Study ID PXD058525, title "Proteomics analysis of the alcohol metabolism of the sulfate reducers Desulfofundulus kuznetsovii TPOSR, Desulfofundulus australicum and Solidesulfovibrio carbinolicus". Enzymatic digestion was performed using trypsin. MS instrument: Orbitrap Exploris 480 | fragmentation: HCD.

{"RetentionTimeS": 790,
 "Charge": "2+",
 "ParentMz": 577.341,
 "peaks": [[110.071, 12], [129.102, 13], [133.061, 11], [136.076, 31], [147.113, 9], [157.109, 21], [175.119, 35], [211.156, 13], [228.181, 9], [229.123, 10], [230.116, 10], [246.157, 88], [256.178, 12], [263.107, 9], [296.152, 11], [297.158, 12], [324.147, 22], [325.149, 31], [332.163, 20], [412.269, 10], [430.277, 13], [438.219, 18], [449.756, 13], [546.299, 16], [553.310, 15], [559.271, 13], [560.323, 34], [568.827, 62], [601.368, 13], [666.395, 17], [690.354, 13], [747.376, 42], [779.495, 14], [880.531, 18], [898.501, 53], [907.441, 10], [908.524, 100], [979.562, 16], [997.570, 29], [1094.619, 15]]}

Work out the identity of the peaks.
175.119 [y1 +R] | 246.157 [y2 +A] | 601.368 [y5 +LIE] | 898.501 [y8 +PAE] | 449.756 [y8++] | 997.570 [y9 +V] | 256.178 [b2 +RV] | 553.310 [b5 +PAE] | 666.395 [b6 +L] | 908.524 [b8 +IE] | 979.562 [b9 +A] | 157.109 [y1-H2O] | 228.181 [a2] | 880.531 [a8] | 568.827 [precursor-NH3++]

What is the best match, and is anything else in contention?
RVPAELIEAR
Confidence: firm, 99%
Close rivals: -

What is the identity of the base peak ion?
m/z 908.524 is b8: the first 8 residues (RVPAELIE), charge 1+.

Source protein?
DUF499 domain-containing protein (GFC01_12375, A0A6N7ISI3, Desulfofundulus thermobenzoicus), residues 548 to 557.

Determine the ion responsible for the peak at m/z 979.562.
mz=979.562; ion=b9; description=the first 9 residues (RVPAELIEA), charge 1+

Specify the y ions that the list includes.
y1, y2, y5, y8 and y9.